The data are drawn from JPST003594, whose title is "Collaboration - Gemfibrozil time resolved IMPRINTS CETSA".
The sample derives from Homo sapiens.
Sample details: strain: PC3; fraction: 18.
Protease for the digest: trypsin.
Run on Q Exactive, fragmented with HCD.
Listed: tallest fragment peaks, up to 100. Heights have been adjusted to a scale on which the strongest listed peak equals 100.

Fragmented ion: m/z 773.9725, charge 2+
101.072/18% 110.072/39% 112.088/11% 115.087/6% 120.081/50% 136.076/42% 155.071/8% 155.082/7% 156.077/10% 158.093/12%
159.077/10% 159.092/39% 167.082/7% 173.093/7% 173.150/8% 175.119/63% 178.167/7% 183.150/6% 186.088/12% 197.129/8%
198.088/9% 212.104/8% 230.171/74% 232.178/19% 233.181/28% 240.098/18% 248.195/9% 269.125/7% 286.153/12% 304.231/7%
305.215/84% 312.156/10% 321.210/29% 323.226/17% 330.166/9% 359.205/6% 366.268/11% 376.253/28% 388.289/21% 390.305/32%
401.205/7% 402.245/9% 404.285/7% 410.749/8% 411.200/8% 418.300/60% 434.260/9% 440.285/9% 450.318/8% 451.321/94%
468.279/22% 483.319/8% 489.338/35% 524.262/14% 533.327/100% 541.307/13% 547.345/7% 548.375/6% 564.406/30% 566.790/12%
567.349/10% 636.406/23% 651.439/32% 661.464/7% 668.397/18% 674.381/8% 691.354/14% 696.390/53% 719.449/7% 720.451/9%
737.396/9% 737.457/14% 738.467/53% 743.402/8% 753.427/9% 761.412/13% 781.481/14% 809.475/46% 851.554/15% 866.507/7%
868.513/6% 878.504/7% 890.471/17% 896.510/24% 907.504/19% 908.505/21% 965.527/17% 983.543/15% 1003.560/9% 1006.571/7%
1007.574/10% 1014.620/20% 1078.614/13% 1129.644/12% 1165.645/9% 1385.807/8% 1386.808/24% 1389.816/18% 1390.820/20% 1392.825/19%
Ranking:
1) [TMTpro]-LDYLSSLK[TMTpro]: 0.99
PTMs: a TMTpro tag on the N-terminus and a TMTpro tag on K8
Calculated mass: 1545.9263 Da
Precursor error: +2.7 ppm
Bond coverage: 7 of 7
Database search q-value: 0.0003
From protein: Amino acid transporter heavy chain SLC3A2 (SLC3A2, P08195)
Residues: 248-255
Protein's organism: Homo sapiens
Neutral mass: 1545.930 Da
Order not fixed by the main ion series: none
Fragment matches:
- y1, 451.321
- y2, 564.406
- y3, 651.439
- y4, 738.467
- y5, 851.554
- y6, 1014.620
- y7, 1129.644
- b1, 418.300
- b2, 533.327
- b3, 696.390
- b4, 809.475
- b5, 896.510
- b6, 983.543
- b5-H2O, 878.504
- b6-H2O, 965.527
- b7-H2O, 1078.614
- a1, 390.305
- a3, 668.397
- a4, 781.481
- a5, 868.513
- immonium Y, 136.076
- whole tag, 305.215